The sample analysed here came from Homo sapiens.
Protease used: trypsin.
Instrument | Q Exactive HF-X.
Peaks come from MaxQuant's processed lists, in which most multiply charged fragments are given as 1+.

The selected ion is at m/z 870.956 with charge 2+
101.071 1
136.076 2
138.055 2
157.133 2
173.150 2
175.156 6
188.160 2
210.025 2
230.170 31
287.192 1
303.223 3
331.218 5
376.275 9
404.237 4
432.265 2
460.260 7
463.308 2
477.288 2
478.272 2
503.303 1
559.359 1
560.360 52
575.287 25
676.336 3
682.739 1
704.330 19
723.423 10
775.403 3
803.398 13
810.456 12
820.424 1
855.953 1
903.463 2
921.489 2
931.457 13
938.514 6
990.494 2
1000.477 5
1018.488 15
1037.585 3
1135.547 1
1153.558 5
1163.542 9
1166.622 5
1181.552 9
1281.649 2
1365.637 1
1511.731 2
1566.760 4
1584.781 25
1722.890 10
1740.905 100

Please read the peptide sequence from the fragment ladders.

Given a precursor m/z of 870.956 and a charge of 2+, the neutral mass equals 1739.897 Da.

y series, C-terminal residue first, counted from water plus a proton (19.018):
y1 376.275: +357.257 = K(+229.16)
y2 463.308: +87.033 = S
y3 560.360: +97.052 = P
y4 723.423: +163.063 = Y
y5 810.456: +87.033 = S
y6 938.514: +128.058 = Q
y7 1037.585: +99.071 = V
y8 1166.622: +129.037 = E
y9 1281.649: +115.027 = D
Taking the last y ion from MH+ leaves 459.26 = a gap, perhaps E + T, or M + V, after taking off the terminal +229.16

b series, read from the N-terminus, starting from a proton (1.007):
b1 331.218: +330.211 = T with the terminal +229.16
b2 460.260: +129.042 = E
b3 575.287: +115.027 = D
b4 704.330: +129.043 = E
b5 803.398: +99.068 = V
b6 931.457: +128.059 = Q
b7 1018.488: +87.031 = S
b8 1181.552: +163.064 = Y
b10 1365.637: +184.085 = a gap, perhaps P + S
Taking water and the last b ion from MH+ leaves 357.26 = K(+229.16)

Peptide: [TMT6plex]-TEDEVQSYPSK[TMT6plex] | calculated mass: 1739.898 Da.

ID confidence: very high, 99%
Fragment ions: p (1740.905); y3 (560.360); intact tag (230.170); b3 (575.287); b4 (704.330); b7 (1018.488); b5 (803.398); b6 (931.457); y5 (810.456); y4 (723.423); y1 (376.275); b8 (1181.552); b8-H2O (1163.542); b2 (460.260); y6 (938.514); b7-H2O (1000.477); a8 (1153.558); y8 (1166.622); b1 (331.218); a4 (676.336); y7 (1037.585); a5 (775.403); a1 (303.223); a2 (432.265); y6-NH3 (921.489); y2 (463.308); immonium Y (136.076); y9 (1281.649); a6 (903.463); a7 (990.494); b10 (1365.637); immonium Q (101.071)